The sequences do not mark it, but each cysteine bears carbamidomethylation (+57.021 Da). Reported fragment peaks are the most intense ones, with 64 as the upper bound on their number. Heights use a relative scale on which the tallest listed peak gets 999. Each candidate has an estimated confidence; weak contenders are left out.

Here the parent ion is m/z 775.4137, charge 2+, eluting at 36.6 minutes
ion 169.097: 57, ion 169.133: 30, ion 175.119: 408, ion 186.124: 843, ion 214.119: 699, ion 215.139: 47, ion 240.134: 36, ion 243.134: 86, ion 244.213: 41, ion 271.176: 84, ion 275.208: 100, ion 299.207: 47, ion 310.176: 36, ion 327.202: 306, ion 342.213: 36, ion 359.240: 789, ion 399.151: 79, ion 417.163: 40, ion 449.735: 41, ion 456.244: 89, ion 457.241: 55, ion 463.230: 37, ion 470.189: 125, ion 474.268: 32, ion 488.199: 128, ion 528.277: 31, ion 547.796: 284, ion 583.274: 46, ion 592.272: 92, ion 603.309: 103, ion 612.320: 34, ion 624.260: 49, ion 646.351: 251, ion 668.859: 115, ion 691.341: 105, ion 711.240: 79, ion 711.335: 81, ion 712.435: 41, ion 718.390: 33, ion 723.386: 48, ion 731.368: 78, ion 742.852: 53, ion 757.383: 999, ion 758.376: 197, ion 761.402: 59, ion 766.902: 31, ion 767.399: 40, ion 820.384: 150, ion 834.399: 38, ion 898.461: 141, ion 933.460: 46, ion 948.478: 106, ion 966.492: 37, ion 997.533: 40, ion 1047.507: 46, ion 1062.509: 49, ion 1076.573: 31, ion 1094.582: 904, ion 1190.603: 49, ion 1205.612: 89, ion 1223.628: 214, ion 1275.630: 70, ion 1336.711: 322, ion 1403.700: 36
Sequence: NVLEPVHEEVEKK
Reliability: 99%
Modified residues: none
Intensity explained: 54%
Source protein: Pyruvate, phosphate dikinase (PPDK, P37213)
Protein positions: 726-738
Species: Entamoeba histolytica
Observed mass: 1548.813 Da
Order taken from the database: V10-E11
Assigned peaks:
ion 169.097: 57 ?, ion 169.133: 30 ?, ion 175.119: 408 ?, ion 186.124: 843 a2, ion 214.119: 699 b2, ion 215.139: 47 internal LE-CO, ion 240.134: 36 ?, ion 243.134: 86 internal LE, ion 244.213: 41 ?, ion 271.176: 84 ?, ion 275.208: 100 y2, ion 299.207: 47 a3, ion 310.176: 36 b3-NH3, ion 327.202: 306 b3, ion 342.213: 36 ?, ion 359.240: 789 ?, ion 399.151: 79 ?, ion 417.163: 40 ?, ion 449.735: 41 y7^2, ion 456.244: 89 b4, ion 457.241: 55 ?, ion 463.230: 37 internal EPVH, ion 470.189: 125 ?, ion 474.268: 32 ?, ion 488.199: 128 ?, ion 528.277: 31 ?, ion 547.796: 284 y9^2, ion 583.274: 46 ?, ion 592.272: 92 internal PVHEE, ion 603.309: 103 y10-H2O^2, ion 612.320: 34 y10^2, ion 624.260: 49 ?, ion 646.351: 251 ?, ion 668.859: 115 y11^2, ion 691.341: 105 internal PVHEEV, ion 711.240: 79 ?, ion 711.335: 81 ?, ion 712.435: 41 ?, ion 718.390: 33 y12^2, ion 723.386: 48 ?, ion 731.368: 78 ?, ion 742.852: 53 ?, ion 757.383: 999 ?, ion 758.376: 197 ?, ion 761.402: 59 y6, ion 766.902: 31 p-NH3^2, ion 767.399: 40 p-NH3^2+i, ion 820.384: 150 ?, ion 834.399: 38 ?, ion 898.461: 141 y7, ion 933.460: 46 ?, ion 948.478: 106 ?, ion 966.492: 37 ?, ion 997.533: 40 y8, ion 1047.507: 46 b9, ion 1062.509: 49 ?, ion 1076.573: 31 y9-H2O, ion 1094.582: 904 y9, ion 1190.603: 49 ?, ion 1205.612: 89 y10-H2O, ion 1223.628: 214 y10, ion 1275.630: 70 b11, ion 1336.711: 322 y11, ion 1403.700: 36 ?

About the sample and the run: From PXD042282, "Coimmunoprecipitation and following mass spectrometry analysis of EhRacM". The sample material stems from Entamoeba histolytica HM-1:IMSS. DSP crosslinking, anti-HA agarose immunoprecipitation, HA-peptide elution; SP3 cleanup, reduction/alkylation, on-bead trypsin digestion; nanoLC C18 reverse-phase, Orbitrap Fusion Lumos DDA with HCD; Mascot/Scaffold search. Sample details: strain: HM-1:IMSS; material: trophozoites; genotype: empty vector (pEhEx-HA mock); treatment: DSP crosslinking; medium: BIS medium; extract: anti-HA co-immunoprecipitation eluate. The peptides result from digestion with trypsin. Acquisition instrument: Orbitrap Fusion Lumos.